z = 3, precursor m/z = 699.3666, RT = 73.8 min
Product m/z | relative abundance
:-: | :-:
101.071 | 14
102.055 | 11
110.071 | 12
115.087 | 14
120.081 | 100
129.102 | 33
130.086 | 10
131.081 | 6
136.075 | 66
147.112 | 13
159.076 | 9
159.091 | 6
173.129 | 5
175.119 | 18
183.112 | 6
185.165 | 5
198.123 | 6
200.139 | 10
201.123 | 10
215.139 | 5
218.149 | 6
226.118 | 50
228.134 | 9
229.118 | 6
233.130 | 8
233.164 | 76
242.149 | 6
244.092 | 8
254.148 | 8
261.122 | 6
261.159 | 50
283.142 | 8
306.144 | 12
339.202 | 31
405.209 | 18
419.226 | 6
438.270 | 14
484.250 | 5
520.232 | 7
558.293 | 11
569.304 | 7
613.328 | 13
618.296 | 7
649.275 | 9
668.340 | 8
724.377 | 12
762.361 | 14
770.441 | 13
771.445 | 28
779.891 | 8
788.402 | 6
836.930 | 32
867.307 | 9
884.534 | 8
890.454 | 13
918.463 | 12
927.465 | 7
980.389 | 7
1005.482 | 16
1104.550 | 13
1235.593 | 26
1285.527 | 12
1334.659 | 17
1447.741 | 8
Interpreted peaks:
mz,ion
175.119,y1
405.209,y3
520.232,y4
649.275,y5
762.361,y6
890.454,y7
1005.482,y8
1104.550,y9
1235.593,y10
618.296,y10²⁺
1334.659,y11
1447.741,y12
724.377,y12²⁺
788.402,y13²⁺
836.930,y14²⁺
558.293,y14³⁺
918.463,y15²⁺
261.159,b2
779.891,y13-NH3²⁺
233.164,a2
198.123,internal-PQ-CO
226.118,internal-PQ
233.130,internal-YP-CO
242.149,internal-QL
261.122,internal-YP
339.202,internal-PQL
438.270,internal-PQLV
101.071,Q immonium
102.055,E immonium
120.081,F immonium
136.075,Y immonium
Peptide: IFYPQLVMVDKLEDTER (90%)
Mods: none
Molecular formula: C95H150N22O29S
Mass error: +5.7 ppm
Bonds covered: 14 of 16
Protein match: Deoxyuridine 5'-triphosphate nucleotidohydrolase (dUTPase, Q9V3I1)
Position in protein: 133-149
Species: Drosophila melanogaster
Measured neutral mass: 2095.078 Da

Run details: Taxon: Drosophila melanogaster. Digestion: trypsin. Fragment spectra were generated by HCD and measured on Q Exactive.